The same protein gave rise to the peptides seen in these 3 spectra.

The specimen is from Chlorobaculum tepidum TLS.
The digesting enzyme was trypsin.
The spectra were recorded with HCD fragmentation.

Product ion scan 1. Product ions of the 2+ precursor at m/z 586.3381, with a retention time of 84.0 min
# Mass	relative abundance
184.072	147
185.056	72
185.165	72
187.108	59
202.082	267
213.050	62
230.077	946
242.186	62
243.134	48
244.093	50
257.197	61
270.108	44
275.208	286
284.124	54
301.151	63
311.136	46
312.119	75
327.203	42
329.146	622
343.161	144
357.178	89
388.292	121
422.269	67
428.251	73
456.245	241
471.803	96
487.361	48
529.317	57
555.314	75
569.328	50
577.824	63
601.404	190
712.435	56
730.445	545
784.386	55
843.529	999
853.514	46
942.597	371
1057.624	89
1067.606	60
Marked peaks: y2 +KK (275.208), y3 +I (388.292), y4 +V (487.361), y5 +N (601.404), y6 +E (730.445), y7 +I (843.529), y7^2+ (422.269), y8 +V (942.597), y8^2+ (471.803), y9 +D (1057.624), y9^2+ (529.317), b2 +ND (230.077), b3 +V (329.146), b7 (784.386), y2-H2O (257.197), y6-H2O (712.435), b2-NH3 (213.050), b3-H2O (311.136), b3-NH3 (312.119), a2 (202.082), a3 (301.151), parent-NH3^2+ (577.824), IK internal (242.186), IE internal (243.134), EN internal (244.093), NVI internal (327.203), ENV internal (343.161), IEN internal (357.178), VIEN internal (456.245)
Best hit: NDVIENVIKK - 99%

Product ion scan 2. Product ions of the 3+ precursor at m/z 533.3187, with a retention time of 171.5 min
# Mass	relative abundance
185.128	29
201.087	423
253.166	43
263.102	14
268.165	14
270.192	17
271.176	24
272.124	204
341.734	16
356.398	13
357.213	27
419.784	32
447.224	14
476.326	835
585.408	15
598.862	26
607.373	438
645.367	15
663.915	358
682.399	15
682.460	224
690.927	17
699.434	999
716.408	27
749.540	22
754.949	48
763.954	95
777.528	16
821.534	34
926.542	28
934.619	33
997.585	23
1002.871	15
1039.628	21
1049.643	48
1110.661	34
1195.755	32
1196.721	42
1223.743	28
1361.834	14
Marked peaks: y5 (585.408), y6 +P (682.460), y6^2+ (341.734), y7^2+ +R (419.784), y8^2+ +L (476.326), y10^2+ +FD (607.373), y11^2+ +I (663.915), y12^2+ +A (699.434), y13^2+ +E (763.954), b2 +AE (201.087), b3 +A (272.124), y2-H2O (270.192), y2-NH3 (271.176), y7-NH3 (821.534), y8-NH3 (934.619), y9-NH3 (1049.643), y10-NH3 (1196.721), y10-NH3^2+ (598.862), y12-NH3^2+ (690.927), y13-H2O^2+ (754.949), AI internal (185.128), FD internal (263.102), AIFD internal (447.224)
Best hit: AEAIFDLRPLAIIR - 99%

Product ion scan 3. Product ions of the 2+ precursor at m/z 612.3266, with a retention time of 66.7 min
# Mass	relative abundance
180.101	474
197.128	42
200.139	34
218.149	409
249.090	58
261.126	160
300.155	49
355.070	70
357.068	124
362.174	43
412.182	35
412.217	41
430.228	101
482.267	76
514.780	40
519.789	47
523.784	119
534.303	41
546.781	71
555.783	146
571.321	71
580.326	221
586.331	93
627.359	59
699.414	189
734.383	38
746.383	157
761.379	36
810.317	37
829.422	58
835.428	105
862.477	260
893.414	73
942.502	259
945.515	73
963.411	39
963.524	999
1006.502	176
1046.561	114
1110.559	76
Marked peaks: y2 +AK (218.149), y4 +PD (430.228), y5 +R (586.331), y6 +L (699.414), y7 +Y (862.477), y8 +T (963.524), y8^2+ (482.267), y9 +M(+15.99) (1110.559), y9^2+ (555.783), b2 +IM(+15.99) (261.126), b3 +T (362.174), b8 (1006.502), y2-H2O (200.139), y4-H2O (412.217), y8-H2O (945.515), y9-CH4SO (1046.561), y9-CH4SO^2+ (523.784), y9-H2O^2+ (546.781), b2-CH4SO (197.128), b8-CH4SO (942.502), parent-CH4SO^2+ (580.326), M(+15.99)T internal (249.090), TYLR internal (534.303)
Best hit: IM(+15.99)TYLRPDAK - 99%

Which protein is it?
S-adenosylmethionine synthase (metK, Q8KEG7).

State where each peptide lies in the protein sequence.
IMTYLRPDAK (165-174), NDVIENVIKK (217-226), AEAIFDLRPLAIIR (348-361).

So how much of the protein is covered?
They account for 34 of the protein's 404 residues (8%).